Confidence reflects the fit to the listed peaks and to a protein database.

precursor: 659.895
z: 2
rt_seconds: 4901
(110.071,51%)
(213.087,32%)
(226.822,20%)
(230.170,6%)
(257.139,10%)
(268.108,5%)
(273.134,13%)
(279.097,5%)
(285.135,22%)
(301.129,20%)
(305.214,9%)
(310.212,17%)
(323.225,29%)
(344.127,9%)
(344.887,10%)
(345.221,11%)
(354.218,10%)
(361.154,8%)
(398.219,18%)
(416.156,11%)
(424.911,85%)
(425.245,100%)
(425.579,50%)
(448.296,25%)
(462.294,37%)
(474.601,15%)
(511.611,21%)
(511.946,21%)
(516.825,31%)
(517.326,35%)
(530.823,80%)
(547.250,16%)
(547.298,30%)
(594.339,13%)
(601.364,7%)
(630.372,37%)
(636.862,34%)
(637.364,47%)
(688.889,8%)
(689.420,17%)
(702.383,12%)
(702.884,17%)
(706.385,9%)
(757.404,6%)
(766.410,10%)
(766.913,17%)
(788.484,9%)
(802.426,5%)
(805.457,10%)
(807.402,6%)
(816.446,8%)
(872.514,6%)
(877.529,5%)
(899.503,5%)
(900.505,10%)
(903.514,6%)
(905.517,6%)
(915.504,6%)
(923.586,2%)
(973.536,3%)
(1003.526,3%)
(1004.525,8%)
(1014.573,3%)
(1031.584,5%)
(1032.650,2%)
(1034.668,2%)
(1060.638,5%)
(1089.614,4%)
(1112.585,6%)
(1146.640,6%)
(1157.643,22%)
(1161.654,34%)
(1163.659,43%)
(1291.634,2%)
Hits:
#1 [+304.2071]-VIGDVWGLR [strong, 90%]
Modifications: a TMTpro tag on the N-terminus; Formula: C55[13C]7H100N14[15N]2O15; Calculated monoisotopic mass: 1317.7730 Da; Explained intensity: 7%; Residues the ladder does not order: G3-D4, L8-R9
Peak identities: 305.214 intact tag; 345.221 y3; 630.372 y5; 689.420 b4; 788.484 b5; 802.426 y7; 915.504 y8; 1031.584 b7

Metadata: Digestion enzyme: trypsin. Data acquired on Orbitrap Fusion Lumos.